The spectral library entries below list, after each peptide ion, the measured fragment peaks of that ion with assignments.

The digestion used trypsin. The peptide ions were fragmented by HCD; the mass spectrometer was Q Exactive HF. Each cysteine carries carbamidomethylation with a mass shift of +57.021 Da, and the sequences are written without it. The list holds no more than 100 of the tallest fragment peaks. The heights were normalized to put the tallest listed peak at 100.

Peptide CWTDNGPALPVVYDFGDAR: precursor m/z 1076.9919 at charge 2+
    157.7419, 1
    157.8533, 1
    175.1192, 2 "y1"
    188.0483, 1
    246.1553, 15 "y2"
    319.1221, 13 "a2"
    323.1353, 2
    347.1162, 12 "b2"
    403.6395, 1
    418.2043, 3 "y4"
    436.2189, 1
    448.1646, 5 "b3"
    521.1977, 2
    539.2084, 1
    545.1827, 1 "b4-18"
    563.1906, 5 "b4"
    565.2712, 15 "y5"
    626.2198, 2
    632.2085, 2
    634.2787, 2
    643.2512, 1
    652.2989, 2
    660.2097, 1 "b5-17"
    677.2336, 2 "b5"
    680.2990, 7 "y6"
    689.2361, 2
    699.2264, 2
    716.2449, 2 "b6-18"
    717.2308, 11 "b6-17"
    734.2511, 4 "b6"
    794.3140, 1
    811.3430, 1
    812.3287, 1
    814.2802, 2 "b7-17"
    843.3588, 14 "y7"
    845.3757, 1
    857.3352, 1
    867.3029, 3
    884.3311, 2 "b8-18"
    885.3171, 5 "b8-17"
    902.3422, 2 "b8"
    903.3346, 1
    907.3976, 1
    942.4269, 11 "y8"
    943.8912, 1
    953.3831, 2
    970.4043, 4
    979.4056, 1
    980.3941, 3
    997.4156, 5 "b9-18"
    998.4019, 7 "b9-17"
    1015.4279, 6 "b9"
    1041.4976, 2 "y9"
    1059.4546, 1
    1068.0127, 1
    1068.4879, 1
    1120.5459, 1 "y10-18"
    1121.5332, 1 "y10-17"
    1138.5502, 100 "y10"
    1251.6422, 10 "y11"
    1310.5853, 1
    1322.6649, 3 "y12"
    1419.7250, 23 "y13"
    1476.7433, 17 "y14"
    1556.7262, 1
    1590.7974, 8 "y15"
    1688.7788, 1 "y16-17"
    1705.8416, 6
    1706.2864, 1
    1706.8107, 6
    1789.8585, 2
    1806.8617, 7 "y17"
    1807.8652, 8 "y17 iso1"
Estimated confidence: very high

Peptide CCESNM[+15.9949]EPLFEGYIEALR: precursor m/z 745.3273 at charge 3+
    173.1288, 25
    175.1190, 11 "y1"
    183.1496, 23
    187.1439, 48
    188.7239, 6
    201.1238, 18
    205.7956, 7
    211.1434, 15
    215.1396, 24
    240.0977, 14
    258.1087, 6
    258.1452, 17
    262.1493, 10
    276.1569, 19
    277.1188, 13
    303.8708, 7
    311.1731, 8
    314.1780, 6
    334.1414, 9 "internal FEG"
    339.1660, 14
    341.1438, 8
    341.5983, 7
    350.1353, 7 "internal EGY"
    359.2402, 14 "y3"
    391.1828, 10
    392.1765, 7
    399.6166, 11
    423.6205, 9
    432.1306, 7
    450.1135, 6 "b3"
    455.6213, 13
    464.1380, 12
    487.2601, 7
    488.2812, 17 "y4"
    503.2803, 6
    504.1500, 10
    504.2671, 11
    512.6608, 21
    546.1640, 10
    590.9182, 6
    601.3661, 27 "y5"
    615.3685, 7
    620.2802, 11
    651.1833, 10 "b5"
    654.3505, 8 "y11(2+)"
    667.3311, 11
    687.3990, 10
    707.7161, 6
    716.8799, 9
    764.4227, 17 "y6"
    780.9493, 13
    781.1891, 8 "b6-17"
    788.9332, 15
    798.2187, 8 "b6"
    814.4031, 13
    815.3914, 13
    817.4178, 9
    821.1824, 11
    821.4484, 100 "y7"
    832.4283, 8
    834.4256, 10
    837.4973, 8
    872.9470, 10
    876.8678, 9
    877.3751, 12
    885.3748, 26
    885.8769, 70
    896.4788, 12
    910.2416, 13 "b7-17"
    917.4534, 8
    926.3810, 9
    927.2639, 40 "b7"
    932.4737, 8 "y8-18"
    934.4145, 8
    938.4984, 13
    943.3943, 15
    950.4948, 70 "y8"
    952.0181, 8
    953.4922, 13
    953.9952, 20
    962.4709, 16
    1009.5319, 32
    1010.0382, 53
    1016.9229, 39
    1030.4635, 10
    1031.4576, 15
    1051.4537, 11
    1060.4280, 39
    1060.9164, 28
    1061.4457, 18
    1073.4032, 8 "b9-64"
    1097.5604, 83 "y9"
    1137.3922, 17 "b9"
    1210.6382, 14 "y10"
    1258.4575, 8
    1305.6530, 11
    1307.7063, 49 "y11"
    1308.6815, 24
    1485.8496, 8
    1545.6562, 11
Estimated confidence: very high

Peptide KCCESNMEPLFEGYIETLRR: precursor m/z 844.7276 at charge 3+
    175.1184, 23 "y1"
    189.4160, 11
    201.1230, 11
    271.1231, 13 "b2-18"
    272.1057, 18 "b2-17"
    273.1798, 16 "y4(2+)"
    289.1334, 25 "b2"
    321.0683, 10 "internal CC"
    401.7476, 9
    434.2176, 10
    450.1071, 14 "internal CCE"
    453.2354, 7
    455.0450, 10
    504.2838, 34 "y8(2+)"
    565.2589, 16
    694.3005, 23
    747.4076, 83 "y12(2+)"
    791.0331, 11
    802.0300, 15 "y19(3+)"
    811.9225, 20 "y13(2+)"
    814.3953, 10
    839.0526, 34 "prec-17(3+)"
    839.3818, 78 "prec-17(3+) iso1"
    857.3591, 41
    868.4531, 10 "y14-18(2+)"
    877.4435, 22 "y14(2+)"
    901.4495, 12
    934.4727, 28 "y15(2+)"
    969.4816, 10 "y16-17(2+)"
    977.9862, 83 "y16(2+)"
    978.9754, 38
    986.4014, 19
    1039.3586, 31 "b8"
    1042.5060, 35 "y17(2+)"
    1043.0062, 54 "y17(2+) iso1"
    1050.5264, 19
    1114.0126, 23 "y18-17(2+)"
    1122.5299, 94 "y18(2+)"
    1163.6119, 17
    1172.4714, 27
    1180.0261, 16
    1194.5327, 12
    1202.5457, 100 "y19(2+)"
    1266.6656, 12 "y10-17"
    1300.5482, 13
    1363.7209, 15
    1476.7744, 15 "y12-17"
    1526.6412, 9
    1883.0630, 10
Estimated confidence: very high